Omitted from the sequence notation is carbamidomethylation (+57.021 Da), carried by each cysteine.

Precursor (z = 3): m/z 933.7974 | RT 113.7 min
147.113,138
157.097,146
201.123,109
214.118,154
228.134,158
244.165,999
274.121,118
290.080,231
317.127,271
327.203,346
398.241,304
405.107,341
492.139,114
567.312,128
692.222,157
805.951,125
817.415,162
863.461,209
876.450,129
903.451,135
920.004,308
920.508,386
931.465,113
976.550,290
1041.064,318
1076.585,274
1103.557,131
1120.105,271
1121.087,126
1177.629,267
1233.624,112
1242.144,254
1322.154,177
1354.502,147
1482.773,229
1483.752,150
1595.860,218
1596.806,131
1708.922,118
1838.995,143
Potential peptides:
1. (carb)-ICEDSAEILDSDVLDRPLNIMIPK | 99%
Modified residues: carbamylation on the N-terminus
Precursor mass error: -4.5 ppm
Intensity explained: 64%
Protein match: Transportin-1 (TNPO1, Q92973)
Position in protein: 163-186
Species: Homo sapiens
Matched peaks: y1+ 147.113 | y2+ 244.165 | y14++ 805.951 | y15++ 863.461 | y16+ 1838.995 | y16++ 920.004 | y17++ 976.550 | y18++ 1041.064 | y19++ 1076.585 | y20++ 1120.105 | y21++ 1177.629 | y22++ 1242.144 | y23++ 1322.154 | b1+ 157.097 | b2+ 317.127 | y22-NH3++ 1233.624 | internal-LN 228.134 | internal-CE 290.080 | internal-CED 405.107 | internal-CEDS 492.139 | y16++ isotope 920.508

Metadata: The sample originates from Homo sapiens. The sample: strain: NB4; material: cells; medium: RPMI-1640; method: label-free nanoLC-MS/MS, Q Exactive, Top10 HCD. Proteins were proteolysed with trypsin. Fragmentation type: HCD.